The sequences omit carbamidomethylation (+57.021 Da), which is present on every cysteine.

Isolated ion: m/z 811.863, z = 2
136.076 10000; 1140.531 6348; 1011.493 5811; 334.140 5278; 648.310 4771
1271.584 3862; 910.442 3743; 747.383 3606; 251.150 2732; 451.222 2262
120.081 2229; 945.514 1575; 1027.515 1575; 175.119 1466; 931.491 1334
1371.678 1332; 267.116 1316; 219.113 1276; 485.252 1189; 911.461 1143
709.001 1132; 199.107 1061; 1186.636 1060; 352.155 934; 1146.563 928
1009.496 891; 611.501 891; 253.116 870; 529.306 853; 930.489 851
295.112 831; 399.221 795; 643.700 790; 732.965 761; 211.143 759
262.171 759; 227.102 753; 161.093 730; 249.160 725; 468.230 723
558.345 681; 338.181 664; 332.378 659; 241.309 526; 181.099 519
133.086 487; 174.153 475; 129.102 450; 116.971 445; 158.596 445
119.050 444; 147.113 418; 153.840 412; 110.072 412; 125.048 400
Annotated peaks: 175.12 -> y1, 338.18 -> y2, 485.25 -> y3, 648.31 -> y4, 747.38 -> y5, 910.44 -> y6, 1011.49 -> y7, 1140.53 -> y8, 1271.58 -> y9, 352.16 -> b3, 468.23 -> y3-NH3, 334.14 -> b3-H2O, 161.09 -> a2, 267.12 -> internal YM-CO, 295.11 -> internal YM, 120.08 -> Imm-F, 136.08 -> Imm-Y
Top hit: STYMETYVYFYR - near certain
PTMs: none | Calculated monoisotopic mass: 1621.7123 Da | Intensity explained: 61% | Bond coverage: 9 of 11 | From protein: Deoxyribonuclease-1-like 1 (DNASE1L1, P49184) | Residues: 93-104 | Protein's organism: Homo sapiens | Precursor neutral mass: 1621.711 Da | Order not shown by the fragments: S1-Y3

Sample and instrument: The sample is from Homo sapiens. Proteins were subjected to digestion with trypsin. Fragmentation technique: HCD.